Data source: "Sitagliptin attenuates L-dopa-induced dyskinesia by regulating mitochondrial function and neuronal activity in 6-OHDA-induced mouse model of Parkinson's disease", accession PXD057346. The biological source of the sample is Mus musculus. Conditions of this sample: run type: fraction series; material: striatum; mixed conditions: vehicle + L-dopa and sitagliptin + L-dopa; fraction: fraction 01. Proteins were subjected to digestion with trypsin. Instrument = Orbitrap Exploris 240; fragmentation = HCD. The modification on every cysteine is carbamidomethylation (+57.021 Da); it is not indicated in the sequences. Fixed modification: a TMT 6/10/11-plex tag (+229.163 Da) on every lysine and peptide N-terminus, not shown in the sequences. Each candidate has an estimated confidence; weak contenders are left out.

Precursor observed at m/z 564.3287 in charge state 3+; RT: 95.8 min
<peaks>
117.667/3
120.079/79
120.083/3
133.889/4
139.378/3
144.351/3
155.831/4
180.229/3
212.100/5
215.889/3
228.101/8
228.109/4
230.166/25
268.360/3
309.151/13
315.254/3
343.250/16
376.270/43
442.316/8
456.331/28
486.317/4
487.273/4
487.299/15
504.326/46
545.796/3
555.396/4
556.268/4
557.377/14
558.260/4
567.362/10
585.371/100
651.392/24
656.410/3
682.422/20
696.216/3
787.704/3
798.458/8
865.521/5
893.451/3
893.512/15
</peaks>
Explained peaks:
* 376.270 = y1 +K
* 504.326 = y2 +Q
* 651.392 = y3 +F
* 798.458 = y4 +F
* 343.250 = b1 +L
* 456.331 = b2 +L
* 585.371 = b3 +E
* 682.422 = b4 +P
* 893.512 = b6 +PN
* 486.317 = y2-H2O
* 487.299 = y2-NH3
* 567.362 = b3-H2O
* 315.254 = a1
* 557.377 = a3
* 865.521 = a6
* 212.100 = internal PN
* 309.151 = internal PPN
* 120.079 = F immonium
* 230.166 = whole tag
Candidates, best first:
1) LLEPPNFFQK: 99%
Mods: only the fixed ones; Calculated mass: 1689.9860 Da; Precursor error: -12.8 ppm; Share of listed intensity explained: 85%; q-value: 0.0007; From protein: Poly(A) polymerase gamma (Papolg, Q6PCL9); Position in protein: 360-369; Neutral mass: 1689.964 Da; Residues whose order the peaks leave open: P5-N6